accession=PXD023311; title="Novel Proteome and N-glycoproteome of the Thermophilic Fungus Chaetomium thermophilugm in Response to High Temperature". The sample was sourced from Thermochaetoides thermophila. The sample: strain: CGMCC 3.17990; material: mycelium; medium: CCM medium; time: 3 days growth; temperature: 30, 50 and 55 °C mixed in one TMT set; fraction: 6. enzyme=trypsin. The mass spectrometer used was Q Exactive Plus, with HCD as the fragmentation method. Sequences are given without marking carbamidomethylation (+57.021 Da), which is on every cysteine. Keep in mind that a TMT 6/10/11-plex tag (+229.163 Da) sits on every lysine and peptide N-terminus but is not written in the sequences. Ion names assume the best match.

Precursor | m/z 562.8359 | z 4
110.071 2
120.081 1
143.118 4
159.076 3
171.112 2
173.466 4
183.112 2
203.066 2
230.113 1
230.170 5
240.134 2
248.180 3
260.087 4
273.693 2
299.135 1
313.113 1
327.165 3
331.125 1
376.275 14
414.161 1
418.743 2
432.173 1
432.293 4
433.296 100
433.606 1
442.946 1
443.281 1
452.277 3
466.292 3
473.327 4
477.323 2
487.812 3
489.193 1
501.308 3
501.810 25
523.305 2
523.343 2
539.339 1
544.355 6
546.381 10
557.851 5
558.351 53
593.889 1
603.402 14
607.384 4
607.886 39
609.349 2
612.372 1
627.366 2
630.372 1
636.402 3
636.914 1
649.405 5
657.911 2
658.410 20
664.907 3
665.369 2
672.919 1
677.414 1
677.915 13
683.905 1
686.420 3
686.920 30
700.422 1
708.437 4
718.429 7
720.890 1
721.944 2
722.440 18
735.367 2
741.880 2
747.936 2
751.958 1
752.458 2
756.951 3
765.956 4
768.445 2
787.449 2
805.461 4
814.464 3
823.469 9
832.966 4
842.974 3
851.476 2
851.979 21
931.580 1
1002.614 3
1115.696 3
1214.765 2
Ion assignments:
mz,ion
376.28,y1 +K
433.30,y2 +G
546.38,y3 +L
273.69,y3^2+
603.40,y4 +G
718.43,y5 +D
805.46,y6 +S
931.58,b4
466.29,b4^2+
1002.61,b5 +A
501.81,b5^2+
1115.70,b6 +I
558.35,b6^2+
1214.77,b7 +V
607.89,b7^2+
658.41,b8^2+ +T
686.92,b9^2+ +G
722.44,b10^2+ +A
765.96,b11^2+ +S
823.47,b12^2+ +D
851.98,b13^2+ +G
700.42,y5-H2O
787.45,y6-H2O
649.41,b8-H2O^2+
677.92,b9-H2O^2+
756.95,b11-H2O^2+
814.46,b12-H2O^2+
842.97,b13-H2O^2+
143.12,int(GL-CO)
159.08,int(GT)
171.11,int(GL)
203.07,int(SD)
230.11,int(TGA)
260.09,int(SDG)
331.13,int(GASD)
230.17,intact tag
Putative peptide: KGTWAIVTGASDGLGK (0.99)
Calculated monoisotopic mass: 2247.3196 Da
Error: -2.2 ppm
Cleavages seen: 12 of 15
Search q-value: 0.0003
Neutral mass: 2247.314 Da
Order taken from the database: K1-W4